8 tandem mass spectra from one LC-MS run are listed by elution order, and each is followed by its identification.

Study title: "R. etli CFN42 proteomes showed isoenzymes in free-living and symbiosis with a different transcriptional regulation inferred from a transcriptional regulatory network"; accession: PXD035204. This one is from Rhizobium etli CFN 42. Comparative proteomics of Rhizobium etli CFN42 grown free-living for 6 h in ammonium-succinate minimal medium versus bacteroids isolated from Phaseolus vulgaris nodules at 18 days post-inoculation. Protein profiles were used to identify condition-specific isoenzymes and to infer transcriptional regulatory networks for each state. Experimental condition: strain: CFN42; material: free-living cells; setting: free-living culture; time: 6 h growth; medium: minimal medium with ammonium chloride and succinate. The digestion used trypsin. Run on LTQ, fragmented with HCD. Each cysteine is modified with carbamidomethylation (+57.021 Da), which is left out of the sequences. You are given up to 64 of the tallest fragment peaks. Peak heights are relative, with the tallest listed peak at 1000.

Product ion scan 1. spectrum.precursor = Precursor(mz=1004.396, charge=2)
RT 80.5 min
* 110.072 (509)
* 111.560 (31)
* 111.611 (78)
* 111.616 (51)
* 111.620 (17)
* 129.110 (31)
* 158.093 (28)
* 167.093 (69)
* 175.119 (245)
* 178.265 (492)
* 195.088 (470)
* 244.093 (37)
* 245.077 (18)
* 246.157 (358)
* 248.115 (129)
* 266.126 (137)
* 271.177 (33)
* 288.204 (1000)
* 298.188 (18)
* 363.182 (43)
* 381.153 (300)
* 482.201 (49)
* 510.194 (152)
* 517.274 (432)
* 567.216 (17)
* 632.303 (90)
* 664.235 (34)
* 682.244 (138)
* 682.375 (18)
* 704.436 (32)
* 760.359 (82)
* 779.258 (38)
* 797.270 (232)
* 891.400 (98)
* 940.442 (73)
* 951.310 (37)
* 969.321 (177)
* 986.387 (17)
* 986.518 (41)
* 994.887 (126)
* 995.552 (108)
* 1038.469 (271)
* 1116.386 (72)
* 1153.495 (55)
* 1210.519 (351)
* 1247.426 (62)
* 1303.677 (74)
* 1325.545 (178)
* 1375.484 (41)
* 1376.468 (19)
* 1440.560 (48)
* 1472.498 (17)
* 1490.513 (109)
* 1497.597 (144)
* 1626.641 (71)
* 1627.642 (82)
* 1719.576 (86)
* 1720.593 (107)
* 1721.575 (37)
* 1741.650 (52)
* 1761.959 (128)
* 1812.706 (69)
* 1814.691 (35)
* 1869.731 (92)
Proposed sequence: HGADEGDDGDFMQDGGDIR isolated at M+1 - 99%
Molecular formula: C79H115N25O35S
Protein: Transcriptional regulator protein, PadR family (RHE_CH03114, Q2K5K6)
Measured neutral mass: 2006.777 Da (M+1 peak)
Labelled peaks:
* 110.072 (509) immonium H
* 111.560 (31) none
* 111.611 (78) none
* 111.616 (51) none
* 111.620 (17) none
* 129.110 (31) none
* 158.093 (28) y1-NH3+
* 167.093 (69) a2+
* 175.119 (245) y1+
* 178.265 (492) none
* 195.088 (470) b2+
* 244.093 (37) int. QD
* 245.077 (18) int. DE
* 246.157 (358) none
* 248.115 (129) b3-H2O+
* 266.126 (137) b3+
* 271.177 (33) y2-NH3+
* 288.204 (1000) y2+
* 298.188 (18) none
* 363.182 (43) none
* 381.153 (300) b4+
* 482.201 (49) a5+
* 510.194 (152) b5+
* 517.274 (432) y5+
* 567.216 (17) b6+
* 632.303 (90) y6+
* 664.235 (34) b7-H2O+
* 682.244 (138) b7+
* 682.375 (18) none
* 704.436 (32) none
* 760.359 (82) y7+
* 779.258 (38) b8-H2O+
* 797.270 (232) b8+
* 891.400 (98) y8+
* 940.442 (73) none
* 951.310 (37) b10-H2O+
* 969.321 (177) b10+
* 986.387 (17) none
* 986.518 (41) none
* 994.887 (126) precursor-H2O++
* 995.552 (108) none
* 1038.469 (271) y9+
* 1116.386 (72) b11+
* 1153.495 (55) y10+
* 1210.519 (351) y11+
* 1247.426 (62) b12+
* 1303.677 (74) none
* 1325.545 (178) y12+
* 1375.484 (41) b13+
* 1376.468 (19) none
* 1440.560 (48) y13+
* 1472.498 (17) b14-H2O+
* 1490.513 (109) b14+
* 1497.597 (144) y14+
* 1626.641 (71) y15+
* 1627.642 (82) y15+ isotope
* 1719.576 (86) b17+
* 1720.593 (107) b17+ isotope
* 1721.575 (37) none
* 1741.650 (52) y16+
* 1761.959 (128) none
* 1812.706 (69) y17+
* 1814.691 (35) none
* 1869.731 (92) y18+

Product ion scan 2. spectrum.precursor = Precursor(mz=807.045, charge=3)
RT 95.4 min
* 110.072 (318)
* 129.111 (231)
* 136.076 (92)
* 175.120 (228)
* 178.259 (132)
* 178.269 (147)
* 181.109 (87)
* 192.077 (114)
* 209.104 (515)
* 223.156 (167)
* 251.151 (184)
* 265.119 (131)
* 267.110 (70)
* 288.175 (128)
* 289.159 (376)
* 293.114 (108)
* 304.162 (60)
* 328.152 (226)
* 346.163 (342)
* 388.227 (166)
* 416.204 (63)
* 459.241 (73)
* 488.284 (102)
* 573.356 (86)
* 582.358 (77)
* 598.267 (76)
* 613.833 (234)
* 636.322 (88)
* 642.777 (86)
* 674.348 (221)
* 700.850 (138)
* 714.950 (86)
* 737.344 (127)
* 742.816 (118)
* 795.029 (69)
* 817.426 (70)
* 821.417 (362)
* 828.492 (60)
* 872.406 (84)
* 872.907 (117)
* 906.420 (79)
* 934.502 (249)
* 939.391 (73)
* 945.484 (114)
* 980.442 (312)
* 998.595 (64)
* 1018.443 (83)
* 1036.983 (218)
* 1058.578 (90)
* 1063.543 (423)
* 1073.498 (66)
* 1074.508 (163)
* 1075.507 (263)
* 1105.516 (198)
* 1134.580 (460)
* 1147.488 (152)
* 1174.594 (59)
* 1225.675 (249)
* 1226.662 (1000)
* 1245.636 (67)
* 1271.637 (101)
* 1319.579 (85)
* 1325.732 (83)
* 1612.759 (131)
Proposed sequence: AHHISEMPDEHAELFGEAIER isolated at M+1 - 99%
Molecular formula: C104H156N30O35S
Protein: Antitoxin (NXC12_PB00074, A0AAN1EM79)
Measured neutral mass: 2418.113 Da (M+1 peak)
Labelled peaks:
* 110.072 (318) immonium H
* 129.111 (231) none
* 136.076 (92) none
* 175.120 (228) y1+
* 178.259 (132) none
* 178.269 (147) none
* 181.109 (87) a2+
* 192.077 (114) none
* 209.104 (515) b2+
* 223.156 (167) int. HI-CO
* 251.151 (184) int. HI
* 265.119 (131) none
* 267.110 (70) int. EH
* 288.175 (128) none
* 289.159 (376) none
* 293.114 (108) none
* 304.162 (60) y2+
* 328.152 (226) b3-H2O+
* 346.163 (342) b3+
* 388.227 (166) none
* 416.204 (63) none
* 459.241 (73) none
* 488.284 (102) y4+
* 573.356 (86) none
* 582.358 (77) none
* 598.267 (76) none
* 613.833 (234) none
* 636.322 (88) y11++
* 642.777 (86) b11++
* 674.348 (221) y6+
* 700.850 (138) y12++
* 714.950 (86) none
* 737.344 (127) y19+++
* 742.816 (118) b13++
* 795.029 (69) none
* 817.426 (70) none
* 821.417 (362) y7+
* 828.492 (60) none
* 872.406 (84) y15++
* 872.907 (117) y15++ isotope
* 906.420 (79) none
* 934.502 (249) y8+
* 939.391 (73) none
* 945.484 (114) none
* 980.442 (312) y17++
* 998.595 (64) none
* 1018.443 (83) b9+
* 1036.983 (218) y18++
* 1058.578 (90) none
* 1063.543 (423) y9+
* 1073.498 (66) none
* 1074.508 (163) none
* 1075.507 (263) none
* 1105.516 (198) y19++
* 1134.580 (460) y10+
* 1147.488 (152) b10+
* 1174.594 (59) none
* 1225.675 (249) none
* 1226.662 (1000) none
* 1245.636 (67) none
* 1271.637 (101) y11+
* 1319.579 (85) none
* 1325.732 (83) none
* 1612.759 (131) y14+

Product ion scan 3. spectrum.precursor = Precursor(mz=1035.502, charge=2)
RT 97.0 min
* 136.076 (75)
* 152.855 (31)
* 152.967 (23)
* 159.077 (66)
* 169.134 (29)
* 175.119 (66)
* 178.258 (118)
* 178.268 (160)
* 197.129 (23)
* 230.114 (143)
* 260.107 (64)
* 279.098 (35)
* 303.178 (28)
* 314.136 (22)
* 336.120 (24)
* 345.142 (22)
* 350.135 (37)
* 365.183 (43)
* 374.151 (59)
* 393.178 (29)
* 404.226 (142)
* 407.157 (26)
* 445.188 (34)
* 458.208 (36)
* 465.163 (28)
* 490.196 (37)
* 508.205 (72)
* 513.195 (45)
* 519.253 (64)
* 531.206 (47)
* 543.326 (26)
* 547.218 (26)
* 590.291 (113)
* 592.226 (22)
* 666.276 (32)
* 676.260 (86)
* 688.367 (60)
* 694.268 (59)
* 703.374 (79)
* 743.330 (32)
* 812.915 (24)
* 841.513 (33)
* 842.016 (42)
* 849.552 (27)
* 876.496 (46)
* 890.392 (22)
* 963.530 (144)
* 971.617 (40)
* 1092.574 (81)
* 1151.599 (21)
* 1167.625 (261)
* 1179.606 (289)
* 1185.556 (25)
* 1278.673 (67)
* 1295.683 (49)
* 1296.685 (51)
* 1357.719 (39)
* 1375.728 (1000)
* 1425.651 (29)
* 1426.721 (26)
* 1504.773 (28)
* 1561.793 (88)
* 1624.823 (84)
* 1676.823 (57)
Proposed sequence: MQNAPTMQPNQNAQNILR isolated at M+1 - 85% or something unlisted - 15%
Molecular formula: C84H141N29O28S2
Protein: Hypothetical conserved protein (RHE_CH03798, Q2K3P0)
Measured neutral mass: 2068.989 Da (M+1 peak)
Labelled peaks:
* 136.076 (75) none
* 152.855 (31) none
* 152.967 (23) none
* 159.077 (66) none
* 169.134 (29) none
* 175.119 (66) y1+
* 178.258 (118) none
* 178.268 (160) none
* 197.129 (23) none
* 230.114 (143) none
* 260.107 (64) b2+
* 279.098 (35) none
* 303.178 (28) none
* 314.136 (22) none
* 336.120 (24) none
* 345.142 (22) none
* 350.135 (37) none
* 365.183 (43) none
* 374.151 (59) b3+
* 393.178 (29) none
* 404.226 (142) none
* 407.157 (26) none
* 445.188 (34) b4+
* 458.208 (36) none
* 465.163 (28) none
* 490.196 (37) none
* 508.205 (72) none
* 513.195 (45) none
* 519.253 (64) none
* 531.206 (47) none
* 543.326 (26) none
* 547.218 (26) none
* 590.291 (113) none
* 592.226 (22) none
* 666.276 (32) none
* 676.260 (86) none
* 688.367 (60) none
* 694.268 (59) none
* 703.374 (79) none
* 743.330 (32) none
* 812.915 (24) y14++
* 841.513 (33) none
* 842.016 (42) none
* 849.552 (27) none
* 876.496 (46) none
* 890.392 (22) none
* 963.530 (144) none
* 971.617 (40) none
* 1092.574 (81) none
* 1151.599 (21) none
* 1167.625 (261) y10+
* 1179.606 (289) none
* 1185.556 (25) none
* 1278.673 (67) none
* 1295.683 (49) y11+
* 1296.685 (51) y11+ isotope
* 1357.719 (39) none
* 1375.728 (1000) none
* 1425.651 (29) none
* 1426.721 (26) y12+
* 1504.773 (28) none
* 1561.793 (88) none
* 1624.823 (84) y14+
* 1676.823 (57) none

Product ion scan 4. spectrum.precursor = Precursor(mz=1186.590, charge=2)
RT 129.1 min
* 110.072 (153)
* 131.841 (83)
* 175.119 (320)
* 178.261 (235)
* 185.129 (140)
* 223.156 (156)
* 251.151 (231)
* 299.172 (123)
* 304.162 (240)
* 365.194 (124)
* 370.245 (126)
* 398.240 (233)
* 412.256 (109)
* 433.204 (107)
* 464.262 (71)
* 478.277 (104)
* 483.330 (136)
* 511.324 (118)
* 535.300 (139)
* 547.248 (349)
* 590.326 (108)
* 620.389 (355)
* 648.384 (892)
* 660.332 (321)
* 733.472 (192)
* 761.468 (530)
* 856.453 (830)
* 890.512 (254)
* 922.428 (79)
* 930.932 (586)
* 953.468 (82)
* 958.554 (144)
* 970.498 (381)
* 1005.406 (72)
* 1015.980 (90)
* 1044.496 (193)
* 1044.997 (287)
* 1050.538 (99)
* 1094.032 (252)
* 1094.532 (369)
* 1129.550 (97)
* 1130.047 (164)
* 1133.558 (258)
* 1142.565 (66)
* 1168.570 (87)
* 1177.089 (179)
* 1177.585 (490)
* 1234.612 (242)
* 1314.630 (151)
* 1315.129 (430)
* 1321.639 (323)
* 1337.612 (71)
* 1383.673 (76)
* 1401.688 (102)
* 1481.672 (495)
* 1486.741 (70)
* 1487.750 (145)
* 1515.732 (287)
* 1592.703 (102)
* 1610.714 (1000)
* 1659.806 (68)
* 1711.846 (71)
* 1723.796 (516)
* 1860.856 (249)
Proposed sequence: IAVGGIHIECSTYNPVLNEER isolated at M+1 - 99%
Molecular formula: C102H163N29O34S
Protein: Microcystinase C (RHE_CH04060, Q2K2Y2)
Measured neutral mass: 2371.165 Da (M+1 peak)
Labelled peaks:
* 110.072 (153) immonium H
* 131.841 (83) none
* 175.119 (320) y1+
* 178.261 (235) none
* 185.129 (140) b2+
* 223.156 (156) int. IH-CO
* 251.151 (231) int. IH
* 299.172 (123) none
* 304.162 (240) y2+
* 365.194 (124) int. GGIH
* 370.245 (126) a5+
* 398.240 (233) b5+
* 412.256 (109) none
* 433.204 (107) y3+
* 464.262 (71) none
* 478.277 (104) none
* 483.330 (136) a6+
* 511.324 (118) b6+
* 535.300 (139) none
* 547.248 (349) y4+
* 590.326 (108) none
* 620.389 (355) a7+
* 648.384 (892) b7+
* 660.332 (321) y5+
* 733.472 (192) a8+
* 761.468 (530) b8+
* 856.453 (830) y7+
* 890.512 (254) b9+
* 922.428 (79) none
* 930.932 (586) y15++
* 953.468 (82) y8-NH3+
* 958.554 (144) none
* 970.498 (381) y8+
* 1005.406 (72) none
* 1015.980 (90) y17++
* 1044.496 (193) y18++
* 1044.997 (287) y18++ isotope
* 1050.538 (99) b10+
* 1094.032 (252) y19++
* 1094.532 (369) y19++ isotope
* 1129.550 (97) y20++
* 1130.047 (164) y20++ isotope
* 1133.558 (258) y9+
* 1142.565 (66) none
* 1168.570 (87) none
* 1177.089 (179) precursor-H2O++
* 1177.585 (490) precursor-NH3++
* 1234.612 (242) y10+
* 1314.630 (151) none
* 1315.129 (430) none
* 1321.639 (323) y11+
* 1337.612 (71) none
* 1383.673 (76) b13-H2O+
* 1401.688 (102) b13+
* 1481.672 (495) y12+
* 1486.741 (70) none
* 1487.750 (145) none
* 1515.732 (287) b14+
* 1592.703 (102) y13-H2O+
* 1610.714 (1000) y13+
* 1659.806 (68) none
* 1711.846 (71) b16+
* 1723.796 (516) y14+
* 1860.856 (249) y15+

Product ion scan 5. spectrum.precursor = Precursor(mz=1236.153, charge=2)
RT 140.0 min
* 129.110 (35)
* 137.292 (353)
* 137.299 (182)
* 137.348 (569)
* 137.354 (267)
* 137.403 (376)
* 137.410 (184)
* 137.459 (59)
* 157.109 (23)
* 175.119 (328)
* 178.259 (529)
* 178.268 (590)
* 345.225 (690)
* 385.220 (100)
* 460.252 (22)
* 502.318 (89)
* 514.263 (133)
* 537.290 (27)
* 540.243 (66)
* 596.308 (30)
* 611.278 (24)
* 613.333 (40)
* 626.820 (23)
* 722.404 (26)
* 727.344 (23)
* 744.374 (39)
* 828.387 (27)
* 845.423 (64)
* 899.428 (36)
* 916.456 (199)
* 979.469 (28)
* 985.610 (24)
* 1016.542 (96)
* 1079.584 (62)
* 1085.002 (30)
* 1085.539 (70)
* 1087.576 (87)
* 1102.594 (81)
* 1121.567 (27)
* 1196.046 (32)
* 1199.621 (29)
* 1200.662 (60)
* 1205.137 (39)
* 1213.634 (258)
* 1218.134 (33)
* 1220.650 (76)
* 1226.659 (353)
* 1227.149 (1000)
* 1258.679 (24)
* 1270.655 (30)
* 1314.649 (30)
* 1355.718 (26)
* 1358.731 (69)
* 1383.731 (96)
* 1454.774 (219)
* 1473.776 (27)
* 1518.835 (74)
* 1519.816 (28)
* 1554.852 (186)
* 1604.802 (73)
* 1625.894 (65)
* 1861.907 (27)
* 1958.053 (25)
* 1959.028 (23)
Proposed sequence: RVEEVMTAPVSAIAPTASLSDAVR isolated at M+1 - 99%
Molecular formula: C105H180N30O36S
Protein: Hypothetical conserved protein (RHE_PC00107, Q2K1F2)
Measured neutral mass: 2470.291 Da (M+1 peak)
Labelled peaks:
* 129.110 (35) none
* 137.292 (353) none
* 137.299 (182) none
* 137.348 (569) none
* 137.354 (267) none
* 137.403 (376) none
* 137.410 (184) none
* 137.459 (59) none
* 157.109 (23) y1-H2O+
* 175.119 (328) y1+
* 178.259 (529) none
* 178.268 (590) none
* 345.225 (690) y3+
* 385.220 (100) b3+
* 460.252 (22) y4+
* 502.318 (89) none
* 514.263 (133) b4+
* 537.290 (27) none
* 540.243 (66) none
* 596.308 (30) b5-NH3+
* 611.278 (24) none
* 613.333 (40) b5+
* 626.820 (23) b12-H2O++
* 722.404 (26) none
* 727.344 (23) b6-NH3+
* 744.374 (39) b6+
* 828.387 (27) b7-NH3+
* 845.423 (64) b7+
* 899.428 (36) b8-NH3+
* 916.456 (199) b8+
* 979.469 (28) none
* 985.610 (24) none
* 1016.542 (96) y10+
* 1079.584 (62) none
* 1085.002 (30) none
* 1085.539 (70) none
* 1087.576 (87) y11+
* 1102.594 (81) none
* 1121.567 (27) none
* 1196.046 (32) none
* 1199.621 (29) b11+
* 1200.662 (60) y12+
* 1205.137 (39) none
* 1213.634 (258) none
* 1218.134 (33) none
* 1220.650 (76) none
* 1226.659 (353) precursor-H2O++
* 1227.149 (1000) precursor-NH3++
* 1258.679 (24) none
* 1270.655 (30) b12+
* 1314.649 (30) none
* 1355.718 (26) none
* 1358.731 (69) y14+
* 1383.731 (96) b13+
* 1454.774 (219) b14+
* 1473.776 (27) none
* 1518.835 (74) none
* 1519.816 (28) none
* 1554.852 (186) y16+
* 1604.802 (73) none
* 1625.894 (65) y17+
* 1861.907 (27) none
* 1958.053 (25) none
* 1959.028 (23) none

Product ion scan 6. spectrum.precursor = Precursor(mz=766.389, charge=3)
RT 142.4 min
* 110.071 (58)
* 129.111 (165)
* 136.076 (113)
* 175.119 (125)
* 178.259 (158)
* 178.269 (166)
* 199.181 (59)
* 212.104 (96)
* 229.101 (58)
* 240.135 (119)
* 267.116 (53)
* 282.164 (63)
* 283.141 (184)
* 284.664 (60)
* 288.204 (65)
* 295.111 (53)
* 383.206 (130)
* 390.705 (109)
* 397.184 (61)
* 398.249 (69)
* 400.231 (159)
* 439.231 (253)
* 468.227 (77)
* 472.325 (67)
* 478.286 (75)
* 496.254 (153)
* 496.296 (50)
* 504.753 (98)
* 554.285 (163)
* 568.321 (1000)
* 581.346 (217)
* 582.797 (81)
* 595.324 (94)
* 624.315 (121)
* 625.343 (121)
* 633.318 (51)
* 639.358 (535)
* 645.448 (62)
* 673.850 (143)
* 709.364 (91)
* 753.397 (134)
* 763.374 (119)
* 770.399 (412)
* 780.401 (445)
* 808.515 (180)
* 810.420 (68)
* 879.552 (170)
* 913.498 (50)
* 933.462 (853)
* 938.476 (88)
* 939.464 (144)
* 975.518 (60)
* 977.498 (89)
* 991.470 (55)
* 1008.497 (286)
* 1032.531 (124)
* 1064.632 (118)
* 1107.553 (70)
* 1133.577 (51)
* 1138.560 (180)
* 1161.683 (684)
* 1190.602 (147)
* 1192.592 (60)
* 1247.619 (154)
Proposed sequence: NPANVVNAPMVGTVYMAPAPGAR - 85% or PNANVVNAPMVGTVYMAPAPGAR - 10%
Molecular formula: C100H161N29O29S2
Protein: Biotin carboxyl carrier protein of acetyl-CoA carboxylase (accBch, Q2K925)
Measured neutral mass: 2296.145 Da
Labelled peaks, taking the likeliest candidate:
* 110.071 (58) none
* 129.111 (165) none
* 136.076 (113) immonium Y
* 175.119 (125) y1+
* 178.259 (158) none
* 178.269 (166) none
* 199.181 (59) none
* 212.104 (96) b2+
* 229.101 (58) int. PM
* 240.135 (119) int. APA
* 267.116 (53) int. YM-CO
* 282.164 (63) none
* 283.141 (184) b3+
* 284.664 (60) y6++
* 288.204 (65) none
* 295.111 (53) int. YM
* 383.206 (130) y4-NH3+
* 390.705 (109) none
* 397.184 (61) b4+
* 398.249 (69) none
* 400.231 (159) y4+
* 439.231 (253) none
* 468.227 (77) none
* 472.325 (67) none
* 478.286 (75) none
* 496.254 (153) b5+
* 496.296 (50) none
* 504.753 (98) none
* 554.285 (163) none
* 568.321 (1000) y6+
* 581.346 (217) none
* 582.797 (81) none
* 595.324 (94) b6+
* 624.315 (121) none
* 625.343 (121) none
* 633.318 (51) none
* 639.358 (535) y7+
* 645.448 (62) none
* 673.850 (143) none
* 709.364 (91) b7+
* 753.397 (134) none
* 763.374 (119) b8-NH3+
* 770.399 (412) y8+
* 780.401 (445) b8+
* 808.515 (180) none
* 810.420 (68) none
* 879.552 (170) none
* 913.498 (50) none
* 933.462 (853) y9+
* 938.476 (88) none
* 939.464 (144) none
* 975.518 (60) none
* 977.498 (89) none
* 991.470 (55) b10-NH3+
* 1008.497 (286) b10+
* 1032.531 (124) y10+
* 1064.632 (118) none
* 1107.553 (70) none
* 1133.577 (51) y11+
* 1138.560 (180) none
* 1161.683 (684) none
* 1190.602 (147) y12+
* 1192.592 (60) none
* 1247.619 (154) b13-H2O+

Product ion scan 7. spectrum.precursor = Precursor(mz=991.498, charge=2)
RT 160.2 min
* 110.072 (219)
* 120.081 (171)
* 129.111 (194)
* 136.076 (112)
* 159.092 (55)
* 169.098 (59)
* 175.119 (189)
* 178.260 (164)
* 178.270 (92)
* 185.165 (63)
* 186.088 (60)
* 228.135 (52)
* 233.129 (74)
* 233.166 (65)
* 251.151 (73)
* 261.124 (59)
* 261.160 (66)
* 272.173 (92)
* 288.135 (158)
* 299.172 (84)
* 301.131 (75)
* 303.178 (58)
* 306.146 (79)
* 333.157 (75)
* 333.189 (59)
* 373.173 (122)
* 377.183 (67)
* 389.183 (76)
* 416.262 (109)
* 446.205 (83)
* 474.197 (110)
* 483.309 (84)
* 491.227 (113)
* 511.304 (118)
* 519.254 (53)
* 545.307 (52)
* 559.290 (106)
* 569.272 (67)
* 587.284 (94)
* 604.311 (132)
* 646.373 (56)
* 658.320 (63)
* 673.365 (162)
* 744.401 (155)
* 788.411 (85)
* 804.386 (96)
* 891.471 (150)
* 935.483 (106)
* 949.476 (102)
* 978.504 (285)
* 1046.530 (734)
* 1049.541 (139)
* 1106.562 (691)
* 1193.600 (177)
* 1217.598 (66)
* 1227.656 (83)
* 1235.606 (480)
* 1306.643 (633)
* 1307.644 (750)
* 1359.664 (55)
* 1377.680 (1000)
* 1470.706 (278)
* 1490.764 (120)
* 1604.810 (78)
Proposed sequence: ASFANIAAEGASFAGAELQR isolated at M+1 - 99%
Molecular formula: C86H133N25O29
Protein: Hypothetical conserved protein (RHE_CH01236, Q2KAU5)
Measured neutral mass: 1980.981 Da (M+1 peak)
Labelled peaks:
* 110.072 (219) none
* 120.081 (171) immonium F
* 129.111 (194) none
* 136.076 (112) none
* 159.092 (55) none
* 169.098 (59) none
* 175.119 (189) y1+
* 178.260 (164) none
* 178.270 (92) none
* 185.165 (63) none
* 186.088 (60) int. AN
* 228.135 (52) int. NI
* 233.129 (74) none
* 233.166 (65) none
* 251.151 (73) none
* 261.124 (59) none
* 261.160 (66) none
* 272.173 (92) none
* 288.135 (158) b3-H2O+
* 299.172 (84) int. ANI
* 301.131 (75) none
* 303.178 (58) y2+
* 306.146 (79) b3+
* 333.157 (75) int. FAN
* 333.189 (59) none
* 373.173 (122) none
* 377.183 (67) b4+
* 389.183 (76) none
* 416.262 (109) y3+
* 446.205 (83) none
* 474.197 (110) b5-NH3+
* 483.309 (84) none
* 491.227 (113) b5+
* 511.304 (118) none
* 519.254 (53) none
* 545.307 (52) y4+
* 559.290 (106) none
* 569.272 (67) none
* 587.284 (94) b6-NH3+
* 604.311 (132) b6+
* 646.373 (56) none
* 658.320 (63) b7-NH3+
* 673.365 (162) y6+
* 744.401 (155) y7+
* 788.411 (85) none
* 804.386 (96) none
* 891.471 (150) y8+
* 935.483 (106) none
* 949.476 (102) none
* 978.504 (285) y9+
* 1046.530 (734) none
* 1049.541 (139) y10+
* 1106.562 (691) y11+
* 1193.600 (177) none
* 1217.598 (66) y12-H2O+
* 1227.656 (83) none
* 1235.606 (480) y12+
* 1306.643 (633) y13+
* 1307.644 (750) y13+ isotope
* 1359.664 (55) y14-H2O+
* 1377.680 (1000) y14+
* 1470.706 (278) none
* 1490.764 (120) y15+
* 1604.810 (78) y16+

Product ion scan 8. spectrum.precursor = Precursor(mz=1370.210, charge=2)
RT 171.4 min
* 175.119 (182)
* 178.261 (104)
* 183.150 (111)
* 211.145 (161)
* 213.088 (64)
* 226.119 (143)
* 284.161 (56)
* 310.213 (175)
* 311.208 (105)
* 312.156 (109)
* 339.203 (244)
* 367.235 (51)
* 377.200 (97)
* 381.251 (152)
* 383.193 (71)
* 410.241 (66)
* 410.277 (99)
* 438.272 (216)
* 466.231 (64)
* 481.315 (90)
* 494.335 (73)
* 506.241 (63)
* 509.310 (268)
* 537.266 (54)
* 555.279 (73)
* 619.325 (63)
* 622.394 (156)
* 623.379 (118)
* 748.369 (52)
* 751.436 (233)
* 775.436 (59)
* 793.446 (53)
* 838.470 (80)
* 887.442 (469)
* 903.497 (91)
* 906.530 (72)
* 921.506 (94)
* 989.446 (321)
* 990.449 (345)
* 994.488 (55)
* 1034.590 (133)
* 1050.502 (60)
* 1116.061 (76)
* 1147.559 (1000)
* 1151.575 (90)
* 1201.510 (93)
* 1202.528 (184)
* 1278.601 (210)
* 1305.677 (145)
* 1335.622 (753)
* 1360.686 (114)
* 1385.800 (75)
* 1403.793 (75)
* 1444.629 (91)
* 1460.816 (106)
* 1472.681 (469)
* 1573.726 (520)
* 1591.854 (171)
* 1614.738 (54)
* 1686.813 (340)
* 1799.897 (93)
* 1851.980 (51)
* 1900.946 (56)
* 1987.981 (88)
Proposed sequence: GAPLVALESTIITHGMPYPGNIEMAR isolated at M+1 - 99%
Molecular formula: C121H196N32O36S2
Protein: Pseudouridine-5'-phosphate glycosidase (psuG, Q2K7T1)
Measured neutral mass: 2738.405 Da (M+1 peak)
Labelled peaks:
* 175.119 (182) y1+
* 178.261 (104) none
* 183.150 (111) int. PL-CO
* 211.145 (161) int. PL
* 213.088 (64) none
* 226.119 (143) b3+
* 284.161 (56) none
* 310.213 (175) int. PLV
* 311.208 (105) a4+
* 312.156 (109) none
* 339.203 (244) b4+
* 367.235 (51) none
* 377.200 (97) y3+
* 381.251 (152) int. APLV
* 383.193 (71) none
* 410.241 (66) none
* 410.277 (99) a5+
* 438.272 (216) b5+
* 466.231 (64) none
* 481.315 (90) a6+
* 494.335 (73) int. PLVAL
* 506.241 (63) y4+
* 509.310 (268) b6+
* 537.266 (54) none
* 555.279 (73) none
* 619.325 (63) y5+
* 622.394 (156) b7+
* 623.379 (118) int. PLVALE
* 748.369 (52) none
* 751.436 (233) b8+
* 775.436 (59) none
* 793.446 (53) none
* 838.470 (80) b9+
* 887.442 (469) y8+
* 903.497 (91) none
* 906.530 (72) none
* 921.506 (94) b10-H2O+
* 989.446 (321) none
* 990.449 (345) none
* 994.488 (55) y18++
* 1034.590 (133) b11-H2O+
* 1050.502 (60) y9+
* 1116.061 (76) none
* 1147.559 (1000) y10+
* 1151.575 (90) none
* 1201.510 (93) none
* 1202.528 (184) none
* 1278.601 (210) y11+
* 1305.677 (145) y24++
* 1335.622 (753) y12+
* 1360.686 (114) none
* 1385.800 (75) none
* 1403.793 (75) b14+
* 1444.629 (91) none
* 1460.816 (106) b15+
* 1472.681 (469) y13+
* 1573.726 (520) y14+
* 1591.854 (171) b16+
* 1614.738 (54) none
* 1686.813 (340) y15+
* 1799.897 (93) y16+
* 1851.980 (51) b18+
* 1900.946 (56) y17+
* 1987.981 (88) y18+